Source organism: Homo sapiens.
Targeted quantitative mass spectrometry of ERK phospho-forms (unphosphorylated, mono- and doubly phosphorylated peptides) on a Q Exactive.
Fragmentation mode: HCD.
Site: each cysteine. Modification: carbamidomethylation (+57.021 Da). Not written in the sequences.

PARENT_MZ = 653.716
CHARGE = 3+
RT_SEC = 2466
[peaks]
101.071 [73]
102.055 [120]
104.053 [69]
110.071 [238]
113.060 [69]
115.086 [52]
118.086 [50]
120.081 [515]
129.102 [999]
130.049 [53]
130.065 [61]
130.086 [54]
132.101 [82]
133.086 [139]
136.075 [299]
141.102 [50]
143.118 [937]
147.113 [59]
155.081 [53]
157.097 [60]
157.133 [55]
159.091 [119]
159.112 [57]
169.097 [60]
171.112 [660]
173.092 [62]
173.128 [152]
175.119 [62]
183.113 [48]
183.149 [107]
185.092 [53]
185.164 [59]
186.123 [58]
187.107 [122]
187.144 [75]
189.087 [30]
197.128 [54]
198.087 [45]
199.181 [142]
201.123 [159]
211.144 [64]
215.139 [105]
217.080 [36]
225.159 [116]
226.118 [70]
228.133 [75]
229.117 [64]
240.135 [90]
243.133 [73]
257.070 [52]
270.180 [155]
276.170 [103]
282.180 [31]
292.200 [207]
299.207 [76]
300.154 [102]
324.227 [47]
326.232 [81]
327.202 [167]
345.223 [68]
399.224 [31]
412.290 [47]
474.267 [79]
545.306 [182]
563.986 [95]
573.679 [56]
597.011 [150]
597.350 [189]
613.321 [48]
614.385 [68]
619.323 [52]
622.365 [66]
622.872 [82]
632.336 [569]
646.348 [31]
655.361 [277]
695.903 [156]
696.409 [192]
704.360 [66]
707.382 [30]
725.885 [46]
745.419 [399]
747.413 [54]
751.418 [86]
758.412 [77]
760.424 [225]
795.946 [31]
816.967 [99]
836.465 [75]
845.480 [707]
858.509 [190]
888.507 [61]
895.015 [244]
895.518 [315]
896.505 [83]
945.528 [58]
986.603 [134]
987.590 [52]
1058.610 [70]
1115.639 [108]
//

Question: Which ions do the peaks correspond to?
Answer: y1 +V = 118.086 | y3 +RA = 345.223 | y4 +E = 474.267 | y5 +A = 545.306 | y6 +S = 632.336 | y7 +L = 745.419 | y8 +L = 858.509 | y9 +K = 986.603 | y10 +E = 1115.639 | y11(2+) +K = 622.365 | y12(2+) +F = 695.903 | y13(2+) +E = 760.424 | y14(2+) +I = 816.967 | y15(2+) +G = 845.480 | y15(3+) = 563.986 | y16(2+) +V = 895.015 | y16(3+) = 597.011 | b2 +GL = 171.112 | b3 +V = 270.180 | b4 +G = 327.202 | y13-H2O(2+) = 751.418 | y15-H2O(2+) = 836.465 | a2 = 143.118 | a4 = 299.207 | int VG-CO = 129.102 | int VG = 157.097 | int LS-CO = 173.128 | int LS-H2O = 183.113 | int LS = 201.123 | int IE-CO = 215.139 | int IE = 243.133 | int FK = 276.170 | int GIE = 300.154 | int VGIE = 399.224 | imm(E) = 102.055 | imm(F) = 120.081 | y16(3+) M+1 = 597.350 | y11(2+) M+1 = 622.872 | y12(2+) M+1 = 696.409 | y16(2+) M+1 = 895.518

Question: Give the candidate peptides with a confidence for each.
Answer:
1. GLVGIEFKEKLLSAERAV, probability 99%